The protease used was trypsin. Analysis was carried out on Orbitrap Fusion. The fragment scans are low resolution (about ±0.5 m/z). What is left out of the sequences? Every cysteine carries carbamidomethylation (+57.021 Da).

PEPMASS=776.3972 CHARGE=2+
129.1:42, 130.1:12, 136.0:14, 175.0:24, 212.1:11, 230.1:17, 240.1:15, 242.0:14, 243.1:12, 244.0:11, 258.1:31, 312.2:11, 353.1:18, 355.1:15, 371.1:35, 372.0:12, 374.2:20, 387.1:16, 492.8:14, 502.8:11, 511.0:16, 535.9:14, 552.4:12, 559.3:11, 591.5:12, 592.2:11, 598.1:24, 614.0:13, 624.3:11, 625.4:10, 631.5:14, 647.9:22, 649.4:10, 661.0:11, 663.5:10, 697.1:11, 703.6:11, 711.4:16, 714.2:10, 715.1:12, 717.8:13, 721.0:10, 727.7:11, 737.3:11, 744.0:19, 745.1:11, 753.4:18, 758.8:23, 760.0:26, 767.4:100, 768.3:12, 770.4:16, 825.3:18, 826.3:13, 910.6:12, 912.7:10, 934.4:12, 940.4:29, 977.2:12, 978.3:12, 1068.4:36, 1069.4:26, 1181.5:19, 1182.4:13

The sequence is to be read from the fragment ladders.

The precursor appears at m/z 776.3972 with charge 2+; its neutral mass is 1550.780 Da.

Start at 19.018 (water plus a proton) and follow the y series from the C-terminus:
y1 175.0: +156.0 = R
y3 374.2: +199.2 = a mass that would fit A + K/Q
y4 511.0: +136.8 = H
y5 598.1: +87.1 = S
y6 711.4: +113.3 = L/I
y7 825.3: +113.9 = N
y8 940.4: +115.1 = D
y9 1068.4: +128.0 = K/Q
y10 1181.5: +113.1 = L/I
What remains between the final y ion and the whole peptide (MH+)? 370.3 = a stretch that the mass alone does not identify

b ladder from the N-terminus, baseline proton = 1.007:
b2 258.1: +257.1 = a mass that would fit A + W, or C(+57.02) + P, or E + K/Q, or R + T
b3 371.1: +113.0 = L/I

So far the sequence reads [gap 257.1]LL(K/Q)DNLSH[gap 199.2]R, with masses in place of the unread parts. Leu and Ile weigh the same, so both are written L.

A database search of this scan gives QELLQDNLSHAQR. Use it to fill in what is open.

- QE: calculated 257.101, observed 257.1
- AQ: calculated 199.096, observed 199.2
Calculated mass 1550.780 Da; observed 1550.780 Da.

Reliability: very high
Fragment assignments: 175.0 = y1, 230.1 = a2, 240.1 = b2-H2O, 258.1 = b2, 353.1 = b3-H2O, 371.1 = b3, 372.0 = b3 M+1, 374.2 = y3, 511.0 = y4, 591.5 = y10++, 598.1 = y5, 647.9 = y11++, 711.4 = y6, 767.4 = precursor-H2O++, 825.3 = y7, 940.4 = y8, 1068.4 = y9, 1069.4 = y9 M+1, 1181.5 = y10, 1182.4 = y10 M+1